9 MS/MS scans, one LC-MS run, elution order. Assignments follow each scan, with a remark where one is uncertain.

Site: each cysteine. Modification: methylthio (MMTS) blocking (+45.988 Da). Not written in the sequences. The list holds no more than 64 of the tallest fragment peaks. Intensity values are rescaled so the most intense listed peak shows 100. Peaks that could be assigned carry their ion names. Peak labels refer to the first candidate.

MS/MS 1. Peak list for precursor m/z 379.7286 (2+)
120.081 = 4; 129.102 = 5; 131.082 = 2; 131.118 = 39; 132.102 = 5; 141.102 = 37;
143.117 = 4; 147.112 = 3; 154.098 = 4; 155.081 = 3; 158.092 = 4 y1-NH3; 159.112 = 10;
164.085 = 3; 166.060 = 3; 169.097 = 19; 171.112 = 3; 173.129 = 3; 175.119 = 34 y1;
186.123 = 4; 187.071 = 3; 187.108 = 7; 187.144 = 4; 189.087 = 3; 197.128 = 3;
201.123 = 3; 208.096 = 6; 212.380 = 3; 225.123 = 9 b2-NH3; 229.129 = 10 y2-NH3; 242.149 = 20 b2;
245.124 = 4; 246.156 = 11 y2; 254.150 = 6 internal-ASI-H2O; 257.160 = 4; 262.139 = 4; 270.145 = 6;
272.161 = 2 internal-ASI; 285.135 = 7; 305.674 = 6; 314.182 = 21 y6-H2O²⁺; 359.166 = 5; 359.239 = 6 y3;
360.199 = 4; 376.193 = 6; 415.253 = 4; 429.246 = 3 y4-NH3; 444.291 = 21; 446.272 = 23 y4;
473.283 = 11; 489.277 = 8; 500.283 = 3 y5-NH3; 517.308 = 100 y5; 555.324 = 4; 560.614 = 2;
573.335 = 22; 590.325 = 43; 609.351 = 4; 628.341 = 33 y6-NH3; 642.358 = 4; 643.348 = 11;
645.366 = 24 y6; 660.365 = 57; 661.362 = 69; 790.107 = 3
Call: LQASIAR
Estimated confidence: firm
Close rivals: none close

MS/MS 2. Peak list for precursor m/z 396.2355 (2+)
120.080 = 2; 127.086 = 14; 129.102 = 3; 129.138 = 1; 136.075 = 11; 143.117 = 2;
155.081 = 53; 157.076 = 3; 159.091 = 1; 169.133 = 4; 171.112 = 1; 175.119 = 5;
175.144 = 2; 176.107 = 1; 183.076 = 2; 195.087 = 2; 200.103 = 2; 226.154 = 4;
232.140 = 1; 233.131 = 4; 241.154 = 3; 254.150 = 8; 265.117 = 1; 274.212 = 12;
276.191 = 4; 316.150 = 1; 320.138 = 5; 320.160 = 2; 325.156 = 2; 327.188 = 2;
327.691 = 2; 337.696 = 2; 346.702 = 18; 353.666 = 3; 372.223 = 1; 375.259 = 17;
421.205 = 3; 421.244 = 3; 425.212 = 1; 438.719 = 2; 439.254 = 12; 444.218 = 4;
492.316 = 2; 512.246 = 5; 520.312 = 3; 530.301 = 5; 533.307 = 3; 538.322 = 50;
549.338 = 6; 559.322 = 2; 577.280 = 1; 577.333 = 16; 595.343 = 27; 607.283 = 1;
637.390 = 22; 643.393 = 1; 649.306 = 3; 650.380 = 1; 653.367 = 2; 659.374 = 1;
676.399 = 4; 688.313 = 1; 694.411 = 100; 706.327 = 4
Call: no peptide assigned

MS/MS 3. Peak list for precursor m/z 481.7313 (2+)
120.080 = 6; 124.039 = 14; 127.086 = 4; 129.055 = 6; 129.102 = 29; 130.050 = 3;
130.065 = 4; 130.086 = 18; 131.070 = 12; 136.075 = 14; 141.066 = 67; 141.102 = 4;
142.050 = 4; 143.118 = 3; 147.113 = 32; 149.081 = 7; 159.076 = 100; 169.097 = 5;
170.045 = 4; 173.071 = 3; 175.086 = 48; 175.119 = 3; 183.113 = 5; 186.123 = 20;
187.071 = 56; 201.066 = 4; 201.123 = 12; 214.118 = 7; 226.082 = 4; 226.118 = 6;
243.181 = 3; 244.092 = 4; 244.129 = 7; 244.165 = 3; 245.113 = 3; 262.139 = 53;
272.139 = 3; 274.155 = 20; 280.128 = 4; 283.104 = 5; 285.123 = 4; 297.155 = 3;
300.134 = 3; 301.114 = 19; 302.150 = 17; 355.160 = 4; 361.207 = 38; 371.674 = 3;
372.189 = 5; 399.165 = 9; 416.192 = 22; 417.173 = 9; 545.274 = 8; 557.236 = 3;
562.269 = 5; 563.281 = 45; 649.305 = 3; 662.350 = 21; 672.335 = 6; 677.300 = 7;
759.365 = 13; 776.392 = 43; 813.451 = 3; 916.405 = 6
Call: unknown

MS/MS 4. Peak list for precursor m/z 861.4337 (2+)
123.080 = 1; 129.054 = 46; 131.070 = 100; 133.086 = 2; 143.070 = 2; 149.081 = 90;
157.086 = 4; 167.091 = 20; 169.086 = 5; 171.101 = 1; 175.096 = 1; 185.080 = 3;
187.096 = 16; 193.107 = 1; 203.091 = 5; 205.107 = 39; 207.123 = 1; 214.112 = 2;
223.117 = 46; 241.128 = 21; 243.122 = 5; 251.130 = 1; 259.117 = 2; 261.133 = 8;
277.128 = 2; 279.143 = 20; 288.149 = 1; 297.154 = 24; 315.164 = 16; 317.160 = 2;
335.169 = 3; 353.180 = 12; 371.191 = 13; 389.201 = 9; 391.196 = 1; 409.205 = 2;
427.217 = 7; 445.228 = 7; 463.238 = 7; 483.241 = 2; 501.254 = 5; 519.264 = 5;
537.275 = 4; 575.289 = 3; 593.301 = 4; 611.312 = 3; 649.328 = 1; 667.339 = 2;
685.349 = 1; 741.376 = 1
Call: unknown

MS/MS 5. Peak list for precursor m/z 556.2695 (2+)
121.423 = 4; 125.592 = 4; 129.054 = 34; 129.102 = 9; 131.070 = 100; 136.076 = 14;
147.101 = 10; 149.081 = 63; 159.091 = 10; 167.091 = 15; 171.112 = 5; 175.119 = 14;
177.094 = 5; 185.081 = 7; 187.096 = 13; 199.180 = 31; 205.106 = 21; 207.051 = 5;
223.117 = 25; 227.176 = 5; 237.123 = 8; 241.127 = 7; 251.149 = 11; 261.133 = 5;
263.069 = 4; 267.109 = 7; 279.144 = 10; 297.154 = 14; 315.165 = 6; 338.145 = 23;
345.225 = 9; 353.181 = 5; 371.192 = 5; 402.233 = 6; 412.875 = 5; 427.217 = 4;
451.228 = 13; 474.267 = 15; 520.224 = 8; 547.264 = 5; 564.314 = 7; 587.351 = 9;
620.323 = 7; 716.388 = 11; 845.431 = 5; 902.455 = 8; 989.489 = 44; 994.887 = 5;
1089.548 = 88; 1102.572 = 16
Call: none found

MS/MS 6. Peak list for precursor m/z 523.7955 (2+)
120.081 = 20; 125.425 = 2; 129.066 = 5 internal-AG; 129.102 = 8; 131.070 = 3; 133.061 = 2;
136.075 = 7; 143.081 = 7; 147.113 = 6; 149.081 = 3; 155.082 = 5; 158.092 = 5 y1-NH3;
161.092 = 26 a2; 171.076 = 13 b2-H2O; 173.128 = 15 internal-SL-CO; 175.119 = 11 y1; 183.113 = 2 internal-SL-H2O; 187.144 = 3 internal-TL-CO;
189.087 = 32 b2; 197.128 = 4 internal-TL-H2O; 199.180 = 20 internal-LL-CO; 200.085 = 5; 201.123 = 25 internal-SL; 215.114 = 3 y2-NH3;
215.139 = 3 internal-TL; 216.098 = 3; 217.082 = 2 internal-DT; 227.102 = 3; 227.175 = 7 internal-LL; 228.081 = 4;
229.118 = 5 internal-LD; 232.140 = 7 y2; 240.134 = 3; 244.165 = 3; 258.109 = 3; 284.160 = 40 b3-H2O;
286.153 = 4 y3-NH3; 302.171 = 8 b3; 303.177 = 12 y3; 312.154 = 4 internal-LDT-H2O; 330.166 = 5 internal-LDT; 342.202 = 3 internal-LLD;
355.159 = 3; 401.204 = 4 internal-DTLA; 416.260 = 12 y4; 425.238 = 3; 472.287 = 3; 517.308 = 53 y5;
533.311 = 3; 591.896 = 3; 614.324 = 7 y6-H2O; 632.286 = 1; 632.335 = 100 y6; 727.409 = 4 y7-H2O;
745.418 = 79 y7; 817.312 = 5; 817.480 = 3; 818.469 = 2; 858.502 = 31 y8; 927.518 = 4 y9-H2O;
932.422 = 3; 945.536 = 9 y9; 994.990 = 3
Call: TSLLDTLAGR
Estimated confidence: firm
Close rivals: none close

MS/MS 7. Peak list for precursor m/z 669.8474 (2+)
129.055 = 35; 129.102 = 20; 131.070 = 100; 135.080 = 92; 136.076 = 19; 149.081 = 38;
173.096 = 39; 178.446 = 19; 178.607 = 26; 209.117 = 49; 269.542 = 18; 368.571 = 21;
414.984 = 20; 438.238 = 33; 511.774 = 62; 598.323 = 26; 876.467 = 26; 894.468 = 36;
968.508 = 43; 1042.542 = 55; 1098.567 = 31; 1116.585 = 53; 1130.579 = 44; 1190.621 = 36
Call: unassigned

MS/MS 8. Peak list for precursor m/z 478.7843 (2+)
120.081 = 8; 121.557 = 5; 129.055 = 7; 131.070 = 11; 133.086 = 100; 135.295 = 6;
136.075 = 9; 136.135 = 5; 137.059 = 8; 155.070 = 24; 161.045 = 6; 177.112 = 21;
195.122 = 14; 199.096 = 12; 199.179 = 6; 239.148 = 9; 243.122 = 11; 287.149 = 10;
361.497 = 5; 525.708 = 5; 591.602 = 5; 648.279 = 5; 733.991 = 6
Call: no confident match

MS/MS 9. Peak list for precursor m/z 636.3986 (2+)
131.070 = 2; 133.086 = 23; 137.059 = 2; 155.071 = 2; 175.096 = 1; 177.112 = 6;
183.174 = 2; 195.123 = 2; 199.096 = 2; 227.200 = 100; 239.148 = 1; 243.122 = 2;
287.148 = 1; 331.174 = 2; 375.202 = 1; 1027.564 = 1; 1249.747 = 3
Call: no peptide assigned

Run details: The biological source of the sample is Marchantia polymorpha. Protein digestion was performed with trypsin. Recorded with HCD fragmentation (instrument: Orbitrap Exploris 480).